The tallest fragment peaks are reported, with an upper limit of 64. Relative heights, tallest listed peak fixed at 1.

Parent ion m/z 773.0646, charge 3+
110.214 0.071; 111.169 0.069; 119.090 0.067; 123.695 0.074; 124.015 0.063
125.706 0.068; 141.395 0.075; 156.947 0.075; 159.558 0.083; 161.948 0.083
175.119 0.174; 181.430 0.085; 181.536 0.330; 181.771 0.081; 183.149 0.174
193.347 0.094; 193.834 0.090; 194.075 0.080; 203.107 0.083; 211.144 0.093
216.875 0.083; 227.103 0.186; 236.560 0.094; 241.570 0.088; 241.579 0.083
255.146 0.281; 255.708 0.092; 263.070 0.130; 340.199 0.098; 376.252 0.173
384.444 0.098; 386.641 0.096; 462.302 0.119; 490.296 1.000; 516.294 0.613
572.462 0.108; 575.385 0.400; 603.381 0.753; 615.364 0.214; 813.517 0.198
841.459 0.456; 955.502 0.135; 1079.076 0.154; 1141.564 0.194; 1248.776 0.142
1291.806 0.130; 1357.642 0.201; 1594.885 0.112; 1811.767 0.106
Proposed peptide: (tmtpro)-ANIPIM(ox)DTGENPEVPFPR
Estimated probability: 0.99
Formula: C96[13C]7H162N24[15N]2O32S
Error: -1.1 ppm
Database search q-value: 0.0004
Taxon: Mus musculus
Neutral mass: 2316.172 Da
Fragment annotation:
110.214 0.071 [n/a]; 111.169 0.069 [n/a]; 119.090 0.067 [n/a]; 123.695 0.074 [n/a]; 124.015 0.063 [n/a]
125.706 0.068 [n/a]; 141.395 0.075 [n/a]; 156.947 0.075 [n/a]; 159.558 0.083 [n/a]; 161.948 0.083 [n/a]
175.119 0.174 [y_1]; 181.430 0.085 [n/a]; 181.536 0.330 [n/a]; 181.771 0.081 [n/a]; 183.149 0.174 [IP-CO internal]
193.347 0.094 [n/a]; 193.834 0.090 [n/a]; 194.075 0.080 [n/a]; 203.107 0.083 [n/a]; 211.144 0.093 [IP internal]
216.875 0.083 [n/a]; 227.103 0.186 [PE internal]; 236.560 0.094 [n/a]; 241.570 0.088 [n/a]; 241.579 0.083 [n/a]
255.146 0.281 [y_2-NH3]; 255.708 0.092 [n/a]; 263.070 0.130 [M(ox)D internal]; 340.199 0.098 [n/a]; 376.252 0.173 [b_1]
384.444 0.098 [n/a]; 386.641 0.096 [n/a]; 462.302 0.119 [a_2]; 490.296 1.000 [b_2]; 516.294 0.613 [y_4]
572.462 0.108 [n/a]; 575.385 0.400 [a_3]; 603.381 0.753 [b_3]; 615.364 0.214 [y_5]; 813.517 0.198 [b_5]
841.459 0.456 [y_7]; 955.502 0.135 [y_8]; 1079.076 0.154 [n/a]; 1141.564 0.194 [y_10]; 1248.776 0.142 [n/a]
1291.806 0.130 [n/a]; 1357.642 0.201 [y_12]; 1594.885 0.112 [n/a]; 1811.767 0.106 [n/a]

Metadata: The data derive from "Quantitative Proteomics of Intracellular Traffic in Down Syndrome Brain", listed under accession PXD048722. The specimen is from Mus musculus. enzyme=trypsin. Measured on Orbitrap Fusion.